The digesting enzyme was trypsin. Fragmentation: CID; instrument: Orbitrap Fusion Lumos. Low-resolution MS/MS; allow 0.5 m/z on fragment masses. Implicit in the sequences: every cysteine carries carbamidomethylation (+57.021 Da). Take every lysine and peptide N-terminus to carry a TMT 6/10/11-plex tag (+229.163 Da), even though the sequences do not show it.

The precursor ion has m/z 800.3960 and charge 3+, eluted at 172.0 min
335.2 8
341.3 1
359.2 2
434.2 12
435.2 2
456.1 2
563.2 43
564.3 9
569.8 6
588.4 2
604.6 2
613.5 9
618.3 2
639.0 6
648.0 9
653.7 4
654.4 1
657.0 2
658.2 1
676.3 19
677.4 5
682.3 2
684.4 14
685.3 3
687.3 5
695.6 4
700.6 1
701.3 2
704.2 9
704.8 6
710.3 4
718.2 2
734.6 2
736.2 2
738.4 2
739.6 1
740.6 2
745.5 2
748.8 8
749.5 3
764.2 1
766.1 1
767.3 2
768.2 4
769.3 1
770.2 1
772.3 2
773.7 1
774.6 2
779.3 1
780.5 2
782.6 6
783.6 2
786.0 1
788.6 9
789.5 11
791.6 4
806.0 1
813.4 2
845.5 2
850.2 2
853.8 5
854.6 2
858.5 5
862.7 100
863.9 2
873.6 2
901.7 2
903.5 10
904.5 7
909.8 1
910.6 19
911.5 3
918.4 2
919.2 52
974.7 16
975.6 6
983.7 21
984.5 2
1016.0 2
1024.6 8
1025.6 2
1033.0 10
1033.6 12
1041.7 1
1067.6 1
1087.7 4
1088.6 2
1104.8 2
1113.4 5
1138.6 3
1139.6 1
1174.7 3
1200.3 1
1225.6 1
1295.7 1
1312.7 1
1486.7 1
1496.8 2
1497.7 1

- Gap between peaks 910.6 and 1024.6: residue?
  A gap of 114.0 fits asparagine (N), residue mass 114.0.

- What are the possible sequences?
  EGGPNPENNSSLANILEVCR (confident)

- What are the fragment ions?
  335.2: y2 +CR, 434.2: y3 +V, 563.2: y4 +E, 676.3: y5 +L, 789.5: y6 +I, 903.5: y7 +N, 1087.7: y9 +LA, 1174.7: y10 +S, 858.5: y15++, 684.4: b5, 910.6: b7 +PE, 1024.6: b8 +N, 1138.6: b9 +N, 613.5: b10++ +S, 748.8: b13++ +SLA, 862.7: b15++ +NI, 919.2: b16++ +L, 1033.0: b18++ +EV, 1113.4: b19++ +C, 648.0: b11-H2O++, 974.7: y8 or b17-H2O++, 983.7: b17++ or y18-H2O++, 435.2: y3 isotope, 564.3: y4 isotope, 677.4: y5 isotope, 685.3: b5 isotope, 904.5: y7 isotope, 911.5: b7 isotope, 1025.6: b8 isotope, 1088.6: y9 isotope, 1139.6: b9 isotope

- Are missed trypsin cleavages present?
  None.

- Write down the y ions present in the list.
  y2, y3, y4, y5, y6, y7, y9, y10 and y15.